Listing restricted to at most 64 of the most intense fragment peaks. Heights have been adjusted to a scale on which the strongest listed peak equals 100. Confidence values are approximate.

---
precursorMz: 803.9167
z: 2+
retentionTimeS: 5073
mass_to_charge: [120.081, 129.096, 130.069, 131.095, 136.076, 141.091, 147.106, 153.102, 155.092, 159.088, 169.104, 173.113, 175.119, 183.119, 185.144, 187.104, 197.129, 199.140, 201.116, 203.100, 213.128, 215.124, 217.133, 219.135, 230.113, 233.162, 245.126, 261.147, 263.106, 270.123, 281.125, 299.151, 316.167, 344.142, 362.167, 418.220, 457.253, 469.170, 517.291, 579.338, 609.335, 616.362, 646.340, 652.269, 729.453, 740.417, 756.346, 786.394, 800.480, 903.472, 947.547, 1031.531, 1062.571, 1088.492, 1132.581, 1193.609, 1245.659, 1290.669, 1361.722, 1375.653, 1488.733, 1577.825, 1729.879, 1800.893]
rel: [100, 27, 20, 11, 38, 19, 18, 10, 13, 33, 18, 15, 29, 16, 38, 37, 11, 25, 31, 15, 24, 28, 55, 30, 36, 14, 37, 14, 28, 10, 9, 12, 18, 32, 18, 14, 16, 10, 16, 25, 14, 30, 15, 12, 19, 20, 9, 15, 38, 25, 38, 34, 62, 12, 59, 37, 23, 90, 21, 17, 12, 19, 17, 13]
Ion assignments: 120.081 = immonium F; 1132.581 = y9; 136.076 = immonium Y; 1031.531 = y8; 175.119 = y1; 903.472 = y7; 1245.659 = y10; 740.417 = y6; 362.167 = b3; 457.253 = b4-H2O
What it could be: {"DVFLTQYFFTGLR": "95%"}
Formula: C78H111N17O20
Monoisotopic mass: 1605.8191 Da
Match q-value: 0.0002
Observed mass: 1605.819 Da
Probably mixed in: MLAPMDFAIVVGWR/2 at m/z 803.42, with 316.167 = b3; 418.220 = y3; 517.291 = y4; 800.480 = y7; 947.547 = y8; 1062.571 = y9; 1193.609 = y10; 1290.669 = y11

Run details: Enzymatic digestion was performed using trypsin.